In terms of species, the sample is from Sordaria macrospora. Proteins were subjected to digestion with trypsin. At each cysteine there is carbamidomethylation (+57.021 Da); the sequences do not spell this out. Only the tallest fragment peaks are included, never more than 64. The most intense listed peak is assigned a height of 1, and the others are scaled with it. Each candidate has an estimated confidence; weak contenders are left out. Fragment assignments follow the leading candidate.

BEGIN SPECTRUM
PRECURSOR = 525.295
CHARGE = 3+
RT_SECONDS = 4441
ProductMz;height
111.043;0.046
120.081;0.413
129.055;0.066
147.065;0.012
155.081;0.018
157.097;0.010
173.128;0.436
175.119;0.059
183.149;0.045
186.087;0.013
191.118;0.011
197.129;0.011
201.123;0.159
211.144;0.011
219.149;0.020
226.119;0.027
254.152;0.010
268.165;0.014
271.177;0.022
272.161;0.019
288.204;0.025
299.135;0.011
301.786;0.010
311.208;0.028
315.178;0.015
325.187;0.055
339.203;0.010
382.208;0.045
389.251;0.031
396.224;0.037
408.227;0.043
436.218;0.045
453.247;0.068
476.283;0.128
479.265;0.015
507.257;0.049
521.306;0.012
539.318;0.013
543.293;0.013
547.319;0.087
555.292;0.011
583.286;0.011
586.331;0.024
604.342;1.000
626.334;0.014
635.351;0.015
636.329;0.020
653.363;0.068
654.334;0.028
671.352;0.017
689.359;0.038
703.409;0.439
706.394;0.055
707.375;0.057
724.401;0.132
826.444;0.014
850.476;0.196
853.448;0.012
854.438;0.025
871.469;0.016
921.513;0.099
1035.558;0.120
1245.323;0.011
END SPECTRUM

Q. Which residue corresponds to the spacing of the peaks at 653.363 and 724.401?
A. Observed difference: 71.038. Matching residue: alanine (A). Residue mass: 71.037.

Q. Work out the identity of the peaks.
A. y1 +R at 175.119 | y2 +L at 288.204 | y3 +T at 389.251 | y4 +S at 476.283 | y5 +A at 547.319 | y6 +G at 604.342 | y7 +V at 703.409 | y8 +F at 850.476 | y9 +A at 921.513 | y10 +N at 1035.558 | b2 +SL at 201.123 | b3 +A at 272.161 | b6 +GPL at 539.318 | b7 +N at 653.363 | b8 +A at 724.401 | b9 +F at 871.469 | y2-NH3 at 271.177 | y6-H2O at 586.331 | b3-H2O at 254.152 | b5-H2O at 408.227 | b6-H2O at 521.306 | b7-H2O at 635.351 | b7-NH3 at 636.329 | b8-H2O at 706.394 | b8-NH3 at 707.375 | b9-NH3 at 854.438 | a2 at 173.128 | int GP at 155.081 | int VG at 157.097 | int PL-CO at 183.149 | int NA at 186.087 | int PL at 211.144 | int AGP at 226.119 | int GPL at 268.165 | int PLN at 325.187 | int LAGP at 339.203 | int GPLN at 382.208 | int PLNA at 396.224 | int PLNAF at 543.293 | immonium F at 120.081

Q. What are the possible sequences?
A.
- SLAGPLNAFVGASTLR (0.99)

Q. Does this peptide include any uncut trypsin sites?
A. No site was missed.